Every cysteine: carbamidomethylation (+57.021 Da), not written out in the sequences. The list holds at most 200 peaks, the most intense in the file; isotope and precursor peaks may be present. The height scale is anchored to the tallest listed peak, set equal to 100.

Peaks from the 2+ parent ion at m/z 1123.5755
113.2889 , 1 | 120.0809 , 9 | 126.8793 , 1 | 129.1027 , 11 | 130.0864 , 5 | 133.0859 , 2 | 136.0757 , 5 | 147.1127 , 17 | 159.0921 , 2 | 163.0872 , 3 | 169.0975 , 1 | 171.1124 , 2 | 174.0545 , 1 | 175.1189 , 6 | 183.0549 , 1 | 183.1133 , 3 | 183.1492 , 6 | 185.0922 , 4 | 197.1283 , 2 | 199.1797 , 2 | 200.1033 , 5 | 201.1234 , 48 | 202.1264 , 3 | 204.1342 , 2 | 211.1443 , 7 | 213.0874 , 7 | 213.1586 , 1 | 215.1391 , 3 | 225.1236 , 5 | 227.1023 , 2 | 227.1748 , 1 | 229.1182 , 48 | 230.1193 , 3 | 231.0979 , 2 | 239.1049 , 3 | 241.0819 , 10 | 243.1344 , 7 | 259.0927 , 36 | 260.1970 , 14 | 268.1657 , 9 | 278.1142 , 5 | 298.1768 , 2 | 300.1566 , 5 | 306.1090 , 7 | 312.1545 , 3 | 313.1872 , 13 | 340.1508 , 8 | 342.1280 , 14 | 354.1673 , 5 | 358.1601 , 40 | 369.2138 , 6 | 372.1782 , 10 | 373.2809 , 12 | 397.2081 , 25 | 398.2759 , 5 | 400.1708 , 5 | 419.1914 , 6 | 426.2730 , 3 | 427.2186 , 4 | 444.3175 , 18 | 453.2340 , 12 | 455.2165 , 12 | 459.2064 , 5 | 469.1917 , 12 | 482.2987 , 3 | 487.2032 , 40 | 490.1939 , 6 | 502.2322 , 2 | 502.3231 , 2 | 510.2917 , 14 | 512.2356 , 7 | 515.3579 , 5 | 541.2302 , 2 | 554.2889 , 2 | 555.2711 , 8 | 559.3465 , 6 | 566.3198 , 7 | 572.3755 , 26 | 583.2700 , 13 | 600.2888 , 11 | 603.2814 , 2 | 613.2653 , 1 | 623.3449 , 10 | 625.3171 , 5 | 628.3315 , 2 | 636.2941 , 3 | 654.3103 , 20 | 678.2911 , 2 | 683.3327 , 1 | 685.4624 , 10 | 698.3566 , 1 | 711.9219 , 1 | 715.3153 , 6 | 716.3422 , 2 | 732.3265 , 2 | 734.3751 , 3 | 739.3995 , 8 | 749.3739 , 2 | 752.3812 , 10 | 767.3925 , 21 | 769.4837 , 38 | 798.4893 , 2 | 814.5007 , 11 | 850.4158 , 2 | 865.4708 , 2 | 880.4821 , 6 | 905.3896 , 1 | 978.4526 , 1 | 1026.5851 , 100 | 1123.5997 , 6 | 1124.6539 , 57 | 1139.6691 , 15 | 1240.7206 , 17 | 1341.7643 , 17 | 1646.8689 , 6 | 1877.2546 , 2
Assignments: 147.1127 y1, 260.1970 y2, 373.2809 y3, 444.3175 y4, 515.3579 y5, 572.3755 y6, 685.4624 y7, 814.5007 y8, 1026.5851 y10, 1139.6691 y11, 1240.7206 y12, 1341.7643 y13, 1646.8689 y15, 880.4821 y16++, 229.1182 b2, 358.1601 b3, 487.2032 b4, 600.2888 b5, 715.3153 b6, 905.3896 b7, 129.1027 y1-H2O, 130.0864 y1-NH3, 340.1508 b3-H2O, 469.1917 b4-H2O, 201.1234 a2, 459.2064 a4, 171.1124 internal IG, 183.1492 internal LP-CO, 185.0922 internal PD-CO, 197.1283 internal TL-H2O, 199.1797 internal LL-CO, 200.1033 internal GAA, 211.1443 internal LP, 213.0874 internal PD, 215.1391 internal TL, 225.1236 internal LE-H2O, 227.1748 internal LL, 231.0979 internal EE-CO, 241.0819 internal EE-H2O, 243.1344 internal LE, 259.0927 internal EE, 278.1142 internal DW(+3.99)-CO, 300.1566 internal EIG, 306.1090 internal DW(+3.99), 313.1872 internal IGAA, 342.1280 internal PDE, 354.1673 internal LEE-H2O, 372.1782 internal LEE, 419.1914 internal LDW(+3.99), 427.2186 internal TLPD, 455.2165 internal LPDE, 512.2356 internal PDEIG, 583.2700 internal PDEIGA, 159.0921 immonium W, 202.1264 a2 isotope, 230.1193 b2 isotope
Matches:
1) DLEELDW(+3.99)TTLPDEIGAALLK 90%
PTMs: oxidation to kynurenine on W7 | Error: -0.1 ppm | Explained intensity: 66% | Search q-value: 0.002 | Taxon: Spodoptera frugiperda | Neutral mass: 2245.136 Da | Order not fixed by the main ion series: D1-L2, P11-D12

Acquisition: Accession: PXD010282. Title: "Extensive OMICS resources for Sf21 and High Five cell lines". The study covers Spodoptera frugiperda and Trichoplusia ni. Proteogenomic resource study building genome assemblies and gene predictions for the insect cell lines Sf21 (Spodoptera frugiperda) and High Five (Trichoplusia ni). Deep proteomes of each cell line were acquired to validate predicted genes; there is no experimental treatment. Sample details: strain: Sf21; material: cells; extract: tryptic peptides, high pH reversed-phase prefractionated; method: MaxQuant Andromeda peak list, HCD FTMS. Proteins were subjected to digestion with trypsin. The peak lists were processed by MaxQuant, which moves fragments of known charge to their 1+ m/z.